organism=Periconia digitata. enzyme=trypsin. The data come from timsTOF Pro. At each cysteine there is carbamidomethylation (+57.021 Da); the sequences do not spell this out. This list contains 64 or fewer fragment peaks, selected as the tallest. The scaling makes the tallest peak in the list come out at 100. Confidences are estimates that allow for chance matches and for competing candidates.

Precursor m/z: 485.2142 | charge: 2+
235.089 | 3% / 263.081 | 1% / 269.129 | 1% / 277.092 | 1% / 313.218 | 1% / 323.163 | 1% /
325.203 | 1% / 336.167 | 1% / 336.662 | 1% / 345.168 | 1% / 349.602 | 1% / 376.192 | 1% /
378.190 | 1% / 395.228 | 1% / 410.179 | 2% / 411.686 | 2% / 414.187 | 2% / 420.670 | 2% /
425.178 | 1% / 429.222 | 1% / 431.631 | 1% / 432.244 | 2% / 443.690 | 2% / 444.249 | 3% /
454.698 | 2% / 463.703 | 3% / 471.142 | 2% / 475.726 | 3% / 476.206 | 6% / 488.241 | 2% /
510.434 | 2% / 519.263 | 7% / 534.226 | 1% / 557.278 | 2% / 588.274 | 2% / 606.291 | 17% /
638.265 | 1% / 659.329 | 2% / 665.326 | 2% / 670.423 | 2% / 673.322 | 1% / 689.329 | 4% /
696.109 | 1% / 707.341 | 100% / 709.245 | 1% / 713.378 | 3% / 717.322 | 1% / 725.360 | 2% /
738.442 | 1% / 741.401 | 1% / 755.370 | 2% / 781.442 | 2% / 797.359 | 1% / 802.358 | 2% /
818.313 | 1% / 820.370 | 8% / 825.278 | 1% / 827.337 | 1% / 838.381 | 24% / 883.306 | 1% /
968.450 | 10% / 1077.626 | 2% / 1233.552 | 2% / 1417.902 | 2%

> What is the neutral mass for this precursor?
(m/z − 1.00728) × 2 = 968.414 Da.

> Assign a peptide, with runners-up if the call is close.
MMTSSAWR, confident, 99%

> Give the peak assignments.
a2 (235.09), y6-H2O++ (345.17), p-H2O++ (476.21), y4 (519.26), y5 (606.29), y6-H2O (689.33), y6 (707.34), y7-H2O (820.37), y7 (838.38)